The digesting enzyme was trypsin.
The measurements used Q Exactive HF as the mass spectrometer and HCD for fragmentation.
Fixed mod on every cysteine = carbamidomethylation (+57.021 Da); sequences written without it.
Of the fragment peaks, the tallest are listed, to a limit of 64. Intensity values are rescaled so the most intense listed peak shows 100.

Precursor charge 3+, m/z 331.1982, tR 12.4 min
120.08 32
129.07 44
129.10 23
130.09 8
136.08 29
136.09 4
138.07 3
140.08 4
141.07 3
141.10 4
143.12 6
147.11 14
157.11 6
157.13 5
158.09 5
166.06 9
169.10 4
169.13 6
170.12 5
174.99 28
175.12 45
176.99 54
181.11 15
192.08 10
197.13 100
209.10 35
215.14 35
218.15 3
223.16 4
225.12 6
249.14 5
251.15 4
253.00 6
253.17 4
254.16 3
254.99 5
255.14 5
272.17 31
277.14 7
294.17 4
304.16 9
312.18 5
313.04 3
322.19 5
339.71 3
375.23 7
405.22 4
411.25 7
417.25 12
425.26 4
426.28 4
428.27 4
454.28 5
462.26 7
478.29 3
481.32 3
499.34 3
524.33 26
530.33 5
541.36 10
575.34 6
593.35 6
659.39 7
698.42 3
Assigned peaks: 175.12 [y1 +R] | 272.17 [y2 +P] | 428.27 [y3 +R] | 541.36 [y4 +L] | 339.71 [y5++ +H] | 375.23 [y6++ +A] | 157.11 [y1-H2O] | 158.09 [y1-NH3] | 254.16 [y2-H2O] | 255.14 [y2-NH3] | 411.25 [y3-NH3] | 524.33 [y4-NH3] | 225.12 [b2-H2O] | 215.14 [a2] | 322.19 [int IAH] | 478.29 [int AHLR]
Leading candidate: EIAHLRPR
Reliability: firm, 99%
Modifications: none
Formula: C43H74N16O11
Calculated monoisotopic mass: 990.5723 Da
Intensity explained: 26%
Measured neutral mass: 990.573 Da
Residues whose order the peaks leave open: E1-I2